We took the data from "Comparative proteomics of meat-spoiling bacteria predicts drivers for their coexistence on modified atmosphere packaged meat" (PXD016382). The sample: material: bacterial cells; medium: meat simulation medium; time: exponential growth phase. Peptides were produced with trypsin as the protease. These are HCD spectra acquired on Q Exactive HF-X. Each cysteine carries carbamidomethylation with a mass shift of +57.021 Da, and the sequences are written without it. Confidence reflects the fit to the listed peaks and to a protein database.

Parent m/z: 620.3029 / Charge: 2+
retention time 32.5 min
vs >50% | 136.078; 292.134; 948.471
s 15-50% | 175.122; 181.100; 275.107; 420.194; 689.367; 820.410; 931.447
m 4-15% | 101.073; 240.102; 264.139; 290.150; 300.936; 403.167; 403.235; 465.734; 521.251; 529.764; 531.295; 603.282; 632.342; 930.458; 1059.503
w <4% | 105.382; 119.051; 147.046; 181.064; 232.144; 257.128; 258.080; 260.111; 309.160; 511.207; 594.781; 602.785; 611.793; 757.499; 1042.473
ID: YQQMGTQIDR
P(correct): 0.99
Runners-up: none close
Modifications: none
Elemental formula: C51H82N16O18S
Precursor mass error: +16.0 ppm
Bonds covered: 8 of 9
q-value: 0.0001
Measured neutral mass: 1238.591 Da
Fragment matches: 175.122 y1 | 290.150 y2 | 403.235 y3 | 531.295 y4 | 632.342 y5 | 689.367 y6 | 820.410 y7 | 948.471 y8 | 292.134 b2 | 420.194 b3 | 930.458 y8-H2O | 931.447 y8-NH3 | 465.734 y8-H2O++ | 1059.503 y9-NH3 | 529.764 y9-H2O++ | 275.107 b2-NH3 | 403.167 b3-NH3 | 264.139 a2 | 611.793 parent-NH3++ | 257.128 internal-QQ | 260.111 internal-QM | 101.073 Q immonium | 136.078 Y immonium